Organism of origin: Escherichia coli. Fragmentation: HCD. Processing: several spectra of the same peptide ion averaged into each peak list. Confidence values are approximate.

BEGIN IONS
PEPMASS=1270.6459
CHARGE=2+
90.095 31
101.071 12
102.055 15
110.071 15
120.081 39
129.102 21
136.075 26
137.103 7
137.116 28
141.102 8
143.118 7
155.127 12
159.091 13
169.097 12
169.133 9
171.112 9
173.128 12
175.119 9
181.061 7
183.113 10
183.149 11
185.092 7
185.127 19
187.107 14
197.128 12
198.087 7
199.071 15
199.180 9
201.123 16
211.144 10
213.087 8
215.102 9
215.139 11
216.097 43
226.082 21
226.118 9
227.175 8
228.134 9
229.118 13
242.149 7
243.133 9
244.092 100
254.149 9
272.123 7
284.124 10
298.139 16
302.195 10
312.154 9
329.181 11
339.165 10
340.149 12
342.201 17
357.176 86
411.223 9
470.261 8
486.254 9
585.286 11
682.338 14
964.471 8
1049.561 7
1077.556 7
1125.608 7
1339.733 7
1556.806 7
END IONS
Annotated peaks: [(155.127, "y1"), (302.195, "y2"), (1125.608, "y9"), (1339.733, "y11"), (244.092, "b2"), (357.176, "b3"), (470.261, "b4"), (585.286, "b5"), (137.116, "y1-H2O"), (226.082, "b2-H2O"), (339.165, "b3-H2O"), (340.149, "b3-NH3"), (216.097, "a2"), (329.181, "a3"), (342.201, "int. LLD"), (102.055, "immonium E"), (120.081, "immonium F")]
Proposed peptides:
1. NELLDVSDVSETINSIR[+10.0083]EDVFK[+8.0142] (90%)
PTMs: a heavy SILAC label on R17 and a heavy SILAC label on K22
Formula: C96[13C]12H176N22[15N]6O41
Calculated mass: 2539.2772 Da
Bonds covered: 8 of 21
Protein: Protein translocase subunit SecA (secA, P10408)
Protein positions: 664-685
Protein's organism: Escherichia coli
Order taken from the database: N1-E2, V6-E11, T12-I13, N14-V20